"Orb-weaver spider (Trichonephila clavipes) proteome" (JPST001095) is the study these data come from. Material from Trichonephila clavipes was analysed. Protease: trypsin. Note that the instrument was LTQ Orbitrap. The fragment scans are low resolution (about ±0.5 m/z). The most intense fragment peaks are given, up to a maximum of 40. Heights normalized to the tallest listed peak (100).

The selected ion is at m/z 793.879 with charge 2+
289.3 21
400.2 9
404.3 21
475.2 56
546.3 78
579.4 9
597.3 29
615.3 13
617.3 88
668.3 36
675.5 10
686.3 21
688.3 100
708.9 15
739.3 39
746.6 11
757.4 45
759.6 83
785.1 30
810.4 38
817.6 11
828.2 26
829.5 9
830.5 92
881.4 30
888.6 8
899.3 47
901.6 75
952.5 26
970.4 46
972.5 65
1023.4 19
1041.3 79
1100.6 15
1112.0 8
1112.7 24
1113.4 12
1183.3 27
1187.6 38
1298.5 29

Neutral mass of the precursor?
Neutral mass = 2 × (m/z − 1.00728) = 1585.743 Da.

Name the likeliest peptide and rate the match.
1. GLGGDSGAAAAAAAAADGGR (very high)

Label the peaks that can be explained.
289.3 -> y3, 400.2 -> b5, 404.3 -> y4, 475.2 -> y5, 546.3 -> y6, 597.3 -> b8-H2O, 615.3 -> b8, 617.3 -> y7, 668.3 -> b9-H2O, 686.3 -> b9, 688.3 -> y8, 708.9 -> y18^2, 739.3 -> b10-H2O, 757.4 -> b10, 759.6 -> y9, 785.1 -> parent-H2O^2, 810.4 -> b11-H2O, 828.2 -> b11, 830.5 -> y10, 881.4 -> b12-H2O, 899.3 -> b12, 901.6 -> y11, 952.5 -> b13-H2O, 970.4 -> b13, 972.5 -> y12, 1023.4 -> b14-H2O, 1041.3 -> b14, 1100.6 -> y14, 1112.7 -> b15, 1183.3 -> b16, 1187.6 -> y15, 1298.5 -> b17

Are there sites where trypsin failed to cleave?
No.

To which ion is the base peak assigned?
It is y8 at m/z 688.3: the last 8 residues (AAAADGGR), charge 1+.